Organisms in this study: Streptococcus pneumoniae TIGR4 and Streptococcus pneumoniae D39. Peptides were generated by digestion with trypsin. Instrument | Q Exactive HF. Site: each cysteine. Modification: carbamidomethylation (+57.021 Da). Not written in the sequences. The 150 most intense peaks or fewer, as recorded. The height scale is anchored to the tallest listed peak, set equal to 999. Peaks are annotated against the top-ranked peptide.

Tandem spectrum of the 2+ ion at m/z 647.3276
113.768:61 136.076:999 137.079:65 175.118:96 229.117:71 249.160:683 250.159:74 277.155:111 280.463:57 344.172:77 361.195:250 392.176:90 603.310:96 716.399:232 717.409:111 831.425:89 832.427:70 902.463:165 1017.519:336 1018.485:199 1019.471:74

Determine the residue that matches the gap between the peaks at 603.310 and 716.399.
The observed gap, 113.089, agrees with the residue mass of leucine or isoleucine (L/I), 113.084.

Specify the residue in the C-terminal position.
Arginine, i.e. R.

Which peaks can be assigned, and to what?
136.076 → immonium Y
137.079 → immonium Y+i
175.118 → y(1)
229.117 → int(LD)
249.160 → a(2)
277.155 → b(2)
344.172 → y(2)-NH3
361.195 → y(2)
392.176 → b(3)
603.310 → y(4)
716.399 → y(5)
717.409 → y(5)+i
831.425 → y(6)
832.427 → y(6)+i
902.463 → y(7)

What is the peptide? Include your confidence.
YLDADIIEWR
Certainty: almost certain, 99%

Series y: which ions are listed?
y1, y2, y4, y5, y6 and y7.

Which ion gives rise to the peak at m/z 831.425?
m/z 831.425 is labelled y(6), which refers to the last 6 residues (DIIEWR), charge 1+.

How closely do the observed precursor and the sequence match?
The calculated m/z equals 647.3273; accordingly, the error equals +0.4 ppm.

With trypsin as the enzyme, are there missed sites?
None.